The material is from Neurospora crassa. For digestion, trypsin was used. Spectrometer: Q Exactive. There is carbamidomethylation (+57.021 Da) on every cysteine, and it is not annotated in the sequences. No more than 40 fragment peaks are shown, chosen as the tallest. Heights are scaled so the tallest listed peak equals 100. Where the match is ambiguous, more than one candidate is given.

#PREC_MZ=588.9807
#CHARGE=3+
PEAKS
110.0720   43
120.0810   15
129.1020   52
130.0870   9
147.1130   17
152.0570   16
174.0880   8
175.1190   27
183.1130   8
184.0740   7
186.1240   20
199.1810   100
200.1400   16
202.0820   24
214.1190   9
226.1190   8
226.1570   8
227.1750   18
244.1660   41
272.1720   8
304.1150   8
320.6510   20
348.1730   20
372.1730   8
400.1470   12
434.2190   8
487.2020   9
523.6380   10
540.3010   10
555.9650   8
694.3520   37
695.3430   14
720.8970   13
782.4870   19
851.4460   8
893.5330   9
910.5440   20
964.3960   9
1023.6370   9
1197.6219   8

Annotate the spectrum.
129.10: y1-H2O; 130.09: y1-NH3; 147.11: y1; 199.18: a2; 226.16: y2-H2O; 227.18: b2; 244.17: y2; 304.12: int(SSE); 694.35: y5; 720.90: y13-H3PO4²⁺; 782.49: y7-H3PO4; 910.54: y8-H3PO4; 1023.64: y9-H3PO4

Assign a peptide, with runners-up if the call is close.
#1 LINSSEIQSVLRT(ph)PK | 85%
#2 LINSSEIQS(ph)VLRTPK | 15%

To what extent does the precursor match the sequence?
By calculation the m/z is 588.9800, which means an error of +1.1 ppm.